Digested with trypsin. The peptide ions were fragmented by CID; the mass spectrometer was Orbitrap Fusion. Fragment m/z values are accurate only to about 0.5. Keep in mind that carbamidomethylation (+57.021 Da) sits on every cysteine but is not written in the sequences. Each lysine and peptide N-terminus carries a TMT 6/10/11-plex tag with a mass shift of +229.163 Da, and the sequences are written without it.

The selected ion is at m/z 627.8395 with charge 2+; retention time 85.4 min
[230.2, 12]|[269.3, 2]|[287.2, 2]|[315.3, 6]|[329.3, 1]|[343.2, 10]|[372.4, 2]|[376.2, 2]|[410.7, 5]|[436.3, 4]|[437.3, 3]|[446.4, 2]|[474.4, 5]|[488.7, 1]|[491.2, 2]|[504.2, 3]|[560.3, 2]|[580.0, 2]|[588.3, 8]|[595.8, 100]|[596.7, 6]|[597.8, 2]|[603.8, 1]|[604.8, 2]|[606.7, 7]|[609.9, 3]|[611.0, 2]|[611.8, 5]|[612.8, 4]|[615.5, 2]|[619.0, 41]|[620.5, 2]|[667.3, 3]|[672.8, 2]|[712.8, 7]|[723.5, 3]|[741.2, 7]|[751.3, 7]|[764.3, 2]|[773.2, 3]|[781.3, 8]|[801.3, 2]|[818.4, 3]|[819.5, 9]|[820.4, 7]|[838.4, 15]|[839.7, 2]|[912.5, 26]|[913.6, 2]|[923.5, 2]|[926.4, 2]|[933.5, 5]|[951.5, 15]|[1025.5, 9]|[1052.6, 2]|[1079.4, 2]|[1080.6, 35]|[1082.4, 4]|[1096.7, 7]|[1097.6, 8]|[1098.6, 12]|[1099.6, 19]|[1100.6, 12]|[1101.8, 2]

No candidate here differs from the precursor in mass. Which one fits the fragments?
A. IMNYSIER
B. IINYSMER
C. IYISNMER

IMNYSIER, listed as A.

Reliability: 99%
Annotation:
  504.2 y4
  667.3 y5
  781.3 y6
  912.5 y7
  343.2 b1
  474.4 b2
  588.3 b3
  751.3 b4
  838.4 b5
  951.5 b6
  1080.6 b7
  287.2 y2-17
  933.5 b6-18
  315.3 a1
  560.3 a3
  723.5 a4
  923.5 a6
  1052.6 a7
  619.0 precursor-18^2
  913.6 y7 isotope